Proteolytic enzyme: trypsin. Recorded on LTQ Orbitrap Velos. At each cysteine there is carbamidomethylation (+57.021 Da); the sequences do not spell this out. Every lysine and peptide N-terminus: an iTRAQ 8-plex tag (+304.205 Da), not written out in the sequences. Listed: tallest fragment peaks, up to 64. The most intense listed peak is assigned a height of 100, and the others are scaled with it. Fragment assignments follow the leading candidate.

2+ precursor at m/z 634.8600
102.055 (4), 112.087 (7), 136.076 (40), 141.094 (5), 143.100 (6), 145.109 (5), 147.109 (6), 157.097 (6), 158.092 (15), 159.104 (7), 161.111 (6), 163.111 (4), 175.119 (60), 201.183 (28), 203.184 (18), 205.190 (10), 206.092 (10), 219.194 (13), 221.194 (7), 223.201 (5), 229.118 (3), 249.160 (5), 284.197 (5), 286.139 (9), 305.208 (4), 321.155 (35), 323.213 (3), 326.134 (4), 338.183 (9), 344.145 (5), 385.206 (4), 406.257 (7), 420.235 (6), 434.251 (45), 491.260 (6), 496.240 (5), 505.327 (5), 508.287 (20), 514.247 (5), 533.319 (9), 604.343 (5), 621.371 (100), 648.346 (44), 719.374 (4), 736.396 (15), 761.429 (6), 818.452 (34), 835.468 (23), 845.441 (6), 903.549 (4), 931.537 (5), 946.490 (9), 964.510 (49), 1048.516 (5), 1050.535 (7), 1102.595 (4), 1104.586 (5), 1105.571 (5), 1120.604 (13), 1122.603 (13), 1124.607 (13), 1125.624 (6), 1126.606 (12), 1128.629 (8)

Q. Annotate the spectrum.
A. immonium E = 102.055 | immonium R-17 = 112.087 | immonium Y = 136.076 | y1-17 = 158.092 | y1 = 175.119 | DL internal = 229.118 | LGL internal = 284.197 | DLG internal = 286.139 | y2-17 = 321.155 | y2 = 338.183 | VDLG internal = 385.206 | a1 = 406.257 | b1 = 434.251 | y4-17 = 491.260 | a2 = 505.327 | y4 = 508.287 | b2 = 533.319 | y5-17 = 604.343 | y5 = 621.371 | b3 = 648.346 | y6-17 = 719.374 | y6 = 736.396 | b4 = 761.429 | b5 = 818.452 | y7 = 835.468 | b6 = 931.537

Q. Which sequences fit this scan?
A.
#1 EVDLGLYR, 99%

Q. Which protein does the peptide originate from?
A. Tr-type G domain-containing protein (PTTT1_LOCUS51965, A0A8J9X7A6), residues 24 to 31.

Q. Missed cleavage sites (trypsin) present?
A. None were missed.

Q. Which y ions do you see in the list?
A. y1, y2, y4, y5, y6 and y7.